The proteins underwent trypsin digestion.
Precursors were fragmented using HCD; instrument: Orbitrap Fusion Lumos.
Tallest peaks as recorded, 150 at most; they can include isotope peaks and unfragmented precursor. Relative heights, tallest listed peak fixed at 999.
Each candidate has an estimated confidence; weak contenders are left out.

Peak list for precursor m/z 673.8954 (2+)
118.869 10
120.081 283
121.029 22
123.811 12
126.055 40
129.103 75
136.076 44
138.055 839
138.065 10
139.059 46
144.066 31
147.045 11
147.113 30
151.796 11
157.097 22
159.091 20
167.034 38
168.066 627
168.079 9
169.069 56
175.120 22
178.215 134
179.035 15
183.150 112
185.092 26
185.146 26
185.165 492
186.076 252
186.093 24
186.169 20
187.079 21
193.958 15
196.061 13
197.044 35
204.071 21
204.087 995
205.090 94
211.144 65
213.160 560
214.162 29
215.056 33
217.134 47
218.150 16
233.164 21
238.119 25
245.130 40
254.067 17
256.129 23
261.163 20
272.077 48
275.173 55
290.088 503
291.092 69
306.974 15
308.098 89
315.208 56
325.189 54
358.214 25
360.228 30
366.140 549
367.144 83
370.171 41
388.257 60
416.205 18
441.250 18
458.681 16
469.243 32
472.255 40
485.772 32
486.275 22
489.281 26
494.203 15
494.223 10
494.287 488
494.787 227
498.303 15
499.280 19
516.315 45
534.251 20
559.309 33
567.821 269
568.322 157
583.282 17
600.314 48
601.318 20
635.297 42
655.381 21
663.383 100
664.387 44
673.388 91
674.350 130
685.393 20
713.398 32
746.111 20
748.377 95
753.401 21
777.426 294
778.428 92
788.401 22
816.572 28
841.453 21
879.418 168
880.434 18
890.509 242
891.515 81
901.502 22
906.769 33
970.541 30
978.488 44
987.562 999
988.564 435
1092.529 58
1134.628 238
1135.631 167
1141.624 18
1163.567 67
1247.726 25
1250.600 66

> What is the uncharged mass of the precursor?
Neutral mass = 2 × (m/z − 1.00728) = 1345.776 Da.

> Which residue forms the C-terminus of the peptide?
That is lysine (K).

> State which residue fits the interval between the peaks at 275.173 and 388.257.
Observed difference: 113.084. Matching residue: leucine or isoleucine (L/I). Residue mass: 113.084.

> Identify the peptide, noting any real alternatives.
1. VLFPLNFQLGAK (almost certain)

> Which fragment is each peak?
147.113 [y1] | 218.150 [y2] | 275.173 [y3] | 388.257 [y4] | 516.315 [y5] | 663.383 [y6] | 777.426 [y7] | 890.509 [y8] | 987.562 [y9] | 494.287 [y9 2+] | 1134.628 [y10] | 567.821 [y10 2+] | 1247.726 [y11] | 213.160 [b2] | 360.228 [b3] | 129.103 [y1-H2O] | 970.541 [y9-NH3] | 485.772 [y9-NH3 2+] | 559.309 [y10-NH3 2+] | 185.165 [a2] | 183.150 [internal PL-CO] | 211.144 [internal PL] | 217.134 [internal FP-CO] | 245.130 [internal FP] | 325.189 [internal PLN] | 358.214 [internal LFP] | 472.255 [internal FPLN] | 600.314 [internal PLNFQ] | 713.398 [internal PLNFQL] | 120.081 [Imm-F] | 186.169 [a2 M+1] | 214.162 [b2 M+1] | 486.275 [y9-NH3 2+ M+1] | 494.787 [y9 2+ M+1] | 568.322 [y10 2+ M+1] | 601.318 [internal PLNFQ M+1] | 664.387 [y6 M+1] | 778.428 [y7 M+1] | 891.515 [y8 M+1] | 988.564 [y9 M+1] | 1135.631 [y10 M+1]

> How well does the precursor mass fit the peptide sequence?
Error +0.3 ppm vs. calculated m/z 673.8952.

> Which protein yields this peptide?
Complement C3b/C4b receptor 1 like (F7GSR8), residues 362 to 373 (shared; other genes: 1).

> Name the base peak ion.
You are looking at y9 at m/z 987.562, which corresponds to the last 9 residues (PLNFQLGAK), charge 1+.